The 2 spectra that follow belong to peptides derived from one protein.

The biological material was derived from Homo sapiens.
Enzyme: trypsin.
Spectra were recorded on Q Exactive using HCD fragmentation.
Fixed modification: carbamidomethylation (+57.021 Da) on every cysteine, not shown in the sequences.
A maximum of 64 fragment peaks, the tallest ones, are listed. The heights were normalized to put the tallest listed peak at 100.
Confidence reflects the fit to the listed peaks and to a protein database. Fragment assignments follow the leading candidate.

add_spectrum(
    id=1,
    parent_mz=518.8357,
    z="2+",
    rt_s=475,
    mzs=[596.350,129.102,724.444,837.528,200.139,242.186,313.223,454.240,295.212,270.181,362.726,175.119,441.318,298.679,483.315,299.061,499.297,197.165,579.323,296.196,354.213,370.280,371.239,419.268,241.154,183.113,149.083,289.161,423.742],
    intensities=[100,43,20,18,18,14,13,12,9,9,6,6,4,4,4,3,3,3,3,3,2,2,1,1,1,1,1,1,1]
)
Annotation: 175.119 -> y1, 371.239 -> y3, 499.297 -> y5, 596.350 -> y6, 298.679 -> y6^2, 724.444 -> y7, 362.726 -> y7^2, 837.528 -> y8, 419.268 -> y8^2, 483.315 -> y9^2, 200.139 -> b2, 313.223 -> b3, 441.318 -> b4, 354.213 -> y3-NH3, 579.323 -> y6-NH3, 183.113 -> b2-NH3, 295.212 -> b3-H2O, 296.196 -> b3-NH3, 242.186 -> internal KL, 370.280 -> internal KLK
Peptide matches:
- AKLKPGAPVR 0.99

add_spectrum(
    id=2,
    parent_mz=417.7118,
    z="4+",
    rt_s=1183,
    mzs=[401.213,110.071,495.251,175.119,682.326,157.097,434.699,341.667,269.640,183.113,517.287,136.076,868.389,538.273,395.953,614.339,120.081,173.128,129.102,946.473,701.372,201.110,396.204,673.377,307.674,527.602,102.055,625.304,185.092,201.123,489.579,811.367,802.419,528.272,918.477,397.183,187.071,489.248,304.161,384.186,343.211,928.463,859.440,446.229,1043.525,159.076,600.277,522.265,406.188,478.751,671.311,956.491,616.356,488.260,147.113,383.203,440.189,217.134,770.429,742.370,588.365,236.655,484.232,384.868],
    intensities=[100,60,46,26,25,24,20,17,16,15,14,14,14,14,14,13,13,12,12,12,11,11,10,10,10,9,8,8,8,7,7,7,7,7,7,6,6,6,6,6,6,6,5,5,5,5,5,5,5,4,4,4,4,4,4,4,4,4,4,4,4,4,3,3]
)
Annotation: 175.119 -> y1, 304.161 -> y2, 401.213 -> y3, 201.110 -> y3^2, 538.273 -> y4, 269.640 -> y4^2, 625.304 -> y5, 682.326 -> y6, 341.667 -> y6^2, 811.367 -> y7, 406.188 -> y7^2, 868.389 -> y8, 434.699 -> y8^2, 484.232 -> y9^2, 446.229 -> y12^3, 742.370 -> y13^2, 495.251 -> y13^3, 527.602 -> y14^3, 395.953 -> y14^4, 185.092 -> b2, 488.260 -> b4, 701.372 -> b6, 1043.525 -> b10, 522.265 -> b10^2, 383.203 -> y3-H2O, 384.186 -> y3-NH3, 397.183 -> y7-H2O^2, 157.097 -> a2, 673.377 -> a6, 159.076 -> internal GE-CO, 187.071 -> internal GE, 517.287 -> internal FRVN, 614.339 -> internal PFRVN, 102.055 -> imm. E, 110.071 -> imm. H, 120.081 -> imm. F, 396.204 -> y14^4 M+1
Peptide matches:
- SPFRVNVGEGSHPER 0.99

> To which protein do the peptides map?
Filamin-C (FLNC, Q14315).